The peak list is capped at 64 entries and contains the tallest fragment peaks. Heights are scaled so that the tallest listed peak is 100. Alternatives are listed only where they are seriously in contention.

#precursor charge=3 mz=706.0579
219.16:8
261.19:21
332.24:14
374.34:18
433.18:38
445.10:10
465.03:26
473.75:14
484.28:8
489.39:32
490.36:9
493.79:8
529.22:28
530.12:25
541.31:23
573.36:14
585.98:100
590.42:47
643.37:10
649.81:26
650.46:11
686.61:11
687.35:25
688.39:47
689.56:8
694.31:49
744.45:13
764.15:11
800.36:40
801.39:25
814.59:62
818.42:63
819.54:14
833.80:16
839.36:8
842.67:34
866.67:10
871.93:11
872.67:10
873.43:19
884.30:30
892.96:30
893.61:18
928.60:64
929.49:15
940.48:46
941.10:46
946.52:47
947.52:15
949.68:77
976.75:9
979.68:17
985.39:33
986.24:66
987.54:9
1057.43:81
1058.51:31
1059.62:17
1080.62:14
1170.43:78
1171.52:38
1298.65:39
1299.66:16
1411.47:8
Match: FAITPLTEIAIQIDTDLNK
Estimated probability: 0.99
Mods: none
Chemical formula: C96H158N22O31
Calculated mass: 2115.1463 Da
Error: +2.6 ppm
Share of listed intensity explained: 65%
Bonds covered: 15 of 18
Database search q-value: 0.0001
Precursor neutral mass: 2115.152 Da
Residues whose order the peaks leave open: F1-A2, P5-L6, N18-K19
Annotated peaks: 261.19 y2, 374.34 y3, 489.39 y4, 590.42 y5, 818.42 y7, 946.52 y8, 473.75 y8 2+, 842.67 y15 2+, 892.96 y16 2+, 949.68 y17 2+, 219.16 b2, 332.24 b3, 433.18 b4, 643.37 b6, 744.45 b7, 873.43 b8, 493.79 b9 2+, 1057.43 b10, 529.22 b10 2+, 1170.43 b11, 585.98 b11 2+, 1298.65 b12, 649.81 b12 2+, 1411.47 b13, 764.15 b14 2+, 814.59 b15 2+, 871.93 b16 2+, 928.60 b17 2+, 687.35 y6-H2O or y12 2+, 985.39 b18 2+ or y18 2+, 490.36 y4 isotope, 819.54 y7 isotope, 947.52 y8 isotope, 1058.51 b10 isotope, 1171.52 b11 isotope, 1299.66 b12 isotope

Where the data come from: Species listed for the study: Bathymodiolus thermophilus and Bathymodiolus azoricus. Recorded for this sample: material: gill tissue. The peptides come from proteins digested with trypsin. Fragment m/z values are accurate only to about 0.5.